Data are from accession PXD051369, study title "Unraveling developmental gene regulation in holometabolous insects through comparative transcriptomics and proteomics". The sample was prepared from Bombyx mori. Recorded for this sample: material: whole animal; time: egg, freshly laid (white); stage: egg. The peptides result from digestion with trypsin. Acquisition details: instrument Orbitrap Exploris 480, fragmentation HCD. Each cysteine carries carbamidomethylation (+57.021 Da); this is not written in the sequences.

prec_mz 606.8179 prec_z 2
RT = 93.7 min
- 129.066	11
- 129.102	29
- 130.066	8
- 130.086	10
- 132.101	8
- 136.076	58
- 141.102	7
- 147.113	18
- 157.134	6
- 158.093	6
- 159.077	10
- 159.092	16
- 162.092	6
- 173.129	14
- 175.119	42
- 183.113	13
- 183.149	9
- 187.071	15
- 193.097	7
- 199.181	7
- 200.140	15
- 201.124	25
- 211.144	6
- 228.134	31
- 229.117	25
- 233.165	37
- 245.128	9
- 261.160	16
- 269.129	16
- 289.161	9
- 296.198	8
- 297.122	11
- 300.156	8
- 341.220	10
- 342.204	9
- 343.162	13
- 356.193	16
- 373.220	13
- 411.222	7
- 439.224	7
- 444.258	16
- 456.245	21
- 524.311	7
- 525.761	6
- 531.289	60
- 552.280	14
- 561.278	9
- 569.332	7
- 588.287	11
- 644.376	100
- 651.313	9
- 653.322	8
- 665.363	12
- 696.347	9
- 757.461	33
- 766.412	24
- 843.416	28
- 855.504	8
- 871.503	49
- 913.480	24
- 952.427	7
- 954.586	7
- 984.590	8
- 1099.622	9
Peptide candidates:
  GEIFTLYVDR (secure)
Molecular formula: C56H85N13O17; Theoretical neutral mass: 1211.6186 Da; Precursor error: +2.1 ppm; Explained intensity: 20%; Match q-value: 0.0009; Organism: Bombyx mori; Neutral mass: 1211.621 Da
Annotated peaks: [(136.076, "imm. Y"), (158.093, "y1-NH3"), (159.077, "a2"), (175.119, "y1"), (187.071, "b2"), (300.156, "b3"), (552.280, "y4"), (665.363, "y5"), (766.412, "y6"), (913.480, "y7")]